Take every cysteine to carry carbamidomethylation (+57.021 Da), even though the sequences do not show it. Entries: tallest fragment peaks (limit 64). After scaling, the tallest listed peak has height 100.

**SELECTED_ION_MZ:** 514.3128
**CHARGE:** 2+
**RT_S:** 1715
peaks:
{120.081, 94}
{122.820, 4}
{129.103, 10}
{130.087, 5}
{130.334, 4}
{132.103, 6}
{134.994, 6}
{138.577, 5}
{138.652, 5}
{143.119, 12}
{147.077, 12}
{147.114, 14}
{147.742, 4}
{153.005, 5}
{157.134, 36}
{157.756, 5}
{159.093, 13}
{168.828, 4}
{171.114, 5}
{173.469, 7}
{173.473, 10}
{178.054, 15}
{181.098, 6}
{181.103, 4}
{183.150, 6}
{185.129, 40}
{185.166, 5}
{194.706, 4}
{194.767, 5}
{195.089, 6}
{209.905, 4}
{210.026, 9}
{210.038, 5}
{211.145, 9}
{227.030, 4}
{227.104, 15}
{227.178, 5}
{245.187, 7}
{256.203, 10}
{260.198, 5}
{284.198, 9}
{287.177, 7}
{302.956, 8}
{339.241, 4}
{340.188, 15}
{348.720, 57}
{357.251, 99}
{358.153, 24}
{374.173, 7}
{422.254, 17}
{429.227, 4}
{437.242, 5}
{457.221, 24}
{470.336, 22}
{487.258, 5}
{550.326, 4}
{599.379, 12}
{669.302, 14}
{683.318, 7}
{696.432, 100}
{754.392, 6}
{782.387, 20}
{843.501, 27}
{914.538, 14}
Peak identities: 147.114 is y1; 260.198 is y2; 357.251 is y3; 470.336 is y4; 599.379 is y5; 696.432 is y6; 348.720 is y6++; 843.501 is y7; 422.254 is y7++; 914.538 is y8; 185.129 is b2; 129.103 is y1-H2O; 130.087 is y1-NH3; 339.241 is y3-H2O; 157.134 is a2; 183.150 is internal-IP-CO; 211.145 is internal-IP; 227.104 is internal-PE; 340.188 is internal-PEI; 374.173 is internal-FPE; 437.242 is internal-PEIP; 487.258 is internal-FPEI; 550.326 is internal-PEIPL; 120.081 is F immonium
Leading candidate: LAFPEIPLK
P(correct): 99%
Formula: C51H82N10O12
Intensity explained: 66%
Bond coverage: 8 of 8
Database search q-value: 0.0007
Source protein: GTPase Der (engA, Q1PY55)
Location: 422-430
Organism: Kuenenia stuttgartiensis
Stretches of unproven order: none

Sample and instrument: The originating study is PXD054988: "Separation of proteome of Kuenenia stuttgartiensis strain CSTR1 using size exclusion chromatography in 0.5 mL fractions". The sample originates from Candidatus Kuenenia stuttgartensis. Sample conditions: run type: fraction series; strain: CSTR1; material: cell extract; extract: size exclusion fraction F4 (0.5 mL); fraction: F4. For digestion, trypsin was used. Spectra from Orbitrap Fusion, fragmentation method HCD.